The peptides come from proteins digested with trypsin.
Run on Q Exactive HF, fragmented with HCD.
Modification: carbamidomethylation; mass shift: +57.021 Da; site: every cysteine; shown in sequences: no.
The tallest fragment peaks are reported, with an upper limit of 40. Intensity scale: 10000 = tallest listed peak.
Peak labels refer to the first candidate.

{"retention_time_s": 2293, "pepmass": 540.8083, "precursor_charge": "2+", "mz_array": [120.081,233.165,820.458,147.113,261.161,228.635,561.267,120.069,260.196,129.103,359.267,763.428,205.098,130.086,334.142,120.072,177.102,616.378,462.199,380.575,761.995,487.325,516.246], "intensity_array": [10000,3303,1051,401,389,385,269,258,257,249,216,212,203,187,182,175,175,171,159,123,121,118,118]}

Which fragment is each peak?
y1 +K (147.113); y2 +L (260.196); y3 +V (359.267); y4 +Q (487.325); y7 +GFE (820.458); b2 +FL (261.161); y1-H2O (129.103); y1-NH3 (130.086); a2 (233.165); int GF-CO (177.102); int GF (205.098); int GFE (334.142); int GFEQ (462.199); imm F (120.081)

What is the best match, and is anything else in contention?
FLGFEQVLK - 99%

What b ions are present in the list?
b2.

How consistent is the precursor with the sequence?
A theoretical m/z of 540.8080 puts the error at +0.5 ppm.

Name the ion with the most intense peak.
The peak at m/z 120.081 comes from imm F, that is, the immonium ion of phenylalanine.